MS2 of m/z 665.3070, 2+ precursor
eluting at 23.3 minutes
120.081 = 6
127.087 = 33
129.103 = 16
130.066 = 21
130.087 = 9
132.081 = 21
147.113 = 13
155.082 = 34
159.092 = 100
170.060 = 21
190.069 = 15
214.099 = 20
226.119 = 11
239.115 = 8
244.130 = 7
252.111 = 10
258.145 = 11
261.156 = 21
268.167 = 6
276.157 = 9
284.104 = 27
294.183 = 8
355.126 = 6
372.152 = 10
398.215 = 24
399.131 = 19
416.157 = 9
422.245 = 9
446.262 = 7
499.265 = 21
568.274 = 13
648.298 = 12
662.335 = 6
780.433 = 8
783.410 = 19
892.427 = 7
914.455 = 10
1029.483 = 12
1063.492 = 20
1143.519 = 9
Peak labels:
y1 147.11
y2 261.16
y3 398.22
y4 499.27
y7 783.41
y8 914.46
y9 1029.48
y10 1143.52
b3 416.16
y1-H2O 129.10
y1-NH3 130.09
y2-NH3 244.13
b2-NH3 284.10
b3-NH3 399.13
int TH 239.12
int HN 252.11
imm. W 159.09
Top hit: WNDMGNITHNK (99%)
Monoisotopic mass: 1328.5932 Da
Intensity explained: 52%
Bond coverage: 8 of 10
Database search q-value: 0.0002
Source protein: Tyrosine-protein phosphatase non-receptor type 14 (PTPN14, Q15678)
Position in protein: 254-264
Species: Homo sapiens
Neutral mass: 1328.599 Da

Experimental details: The biological source of the sample is Homo sapiens. The proteins were cleaved with trypsin. How were the spectra acquired? On LTQ Orbitrap Elite, using HCD.